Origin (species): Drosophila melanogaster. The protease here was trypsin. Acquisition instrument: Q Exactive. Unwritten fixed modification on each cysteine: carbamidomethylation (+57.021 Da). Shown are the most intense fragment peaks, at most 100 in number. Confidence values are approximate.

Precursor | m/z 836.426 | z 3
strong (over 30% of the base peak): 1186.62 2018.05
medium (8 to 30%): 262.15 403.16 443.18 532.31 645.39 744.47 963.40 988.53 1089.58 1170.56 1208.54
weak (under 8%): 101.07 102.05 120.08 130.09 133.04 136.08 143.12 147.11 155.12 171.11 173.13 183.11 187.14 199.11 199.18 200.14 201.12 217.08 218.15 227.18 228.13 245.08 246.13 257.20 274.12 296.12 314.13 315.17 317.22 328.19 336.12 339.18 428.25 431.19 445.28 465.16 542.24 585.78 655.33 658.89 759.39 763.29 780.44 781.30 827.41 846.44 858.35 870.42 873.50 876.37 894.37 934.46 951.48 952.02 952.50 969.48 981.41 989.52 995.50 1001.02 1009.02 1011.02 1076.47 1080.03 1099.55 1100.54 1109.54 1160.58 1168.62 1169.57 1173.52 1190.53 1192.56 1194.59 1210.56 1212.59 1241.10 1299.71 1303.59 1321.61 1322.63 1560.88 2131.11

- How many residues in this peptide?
  Number of residues: 24.

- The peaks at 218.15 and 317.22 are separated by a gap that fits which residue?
  Gap of 99.07 observed, consistent with residue mass 99.07 for valine (V).

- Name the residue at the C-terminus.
  Lysine, K.

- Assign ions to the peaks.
  147.11 [y1], 218.15 [y2], 317.22 [y3], 445.28 [y4], 532.31 [y5], 645.39 [y6], 744.47 [y7], 873.50 [y8], 988.53 [y9], 1089.58 [y10], 1186.62 [y11], 1299.71 [y12], 336.12 [b3], 465.16 [b4], 781.30 [b8], 894.37 [b9], 981.41 [b10], 1208.54 [b12], 1321.61 [b13], 130.09 [y1-NH3], 200.14 [y2-H2O], 201.12 [y2-NH3], 428.25 [y4-NH3], 1168.62 [y11-H2O], 763.29 [b8-H2O], 876.37 [b9-H2O], 963.40 [b10-H2O], 1076.47 [b11-H2O], 1190.53 [b12-H2O], 1303.59 [b13-H2O], 143.12 [internal-VA-CO], 171.11 [internal-VA], 199.11 [internal-PT], 217.08 [internal-TD], 228.13 [internal-LN], 245.08 [internal-DE], 296.12 [internal-PTD-H2O], 314.13 [internal-PTD], 315.17 [internal-SLN], 443.18 [internal-PTDE], 542.24 [internal-PTDEV], 655.33 [internal-PTDEVL], 101.07 [Q immonium], 102.05 [E immonium], 136.08 [Y immonium]

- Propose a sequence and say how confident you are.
  #1 YGDETAGSISLNIPTDEVLSQVAK - probable

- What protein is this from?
  Amino acid transporter transmembrane domain-containing protein (FBgn 52081, Q8IQF3), residues 274 to 297 (other genes whose proteins hold it: 2).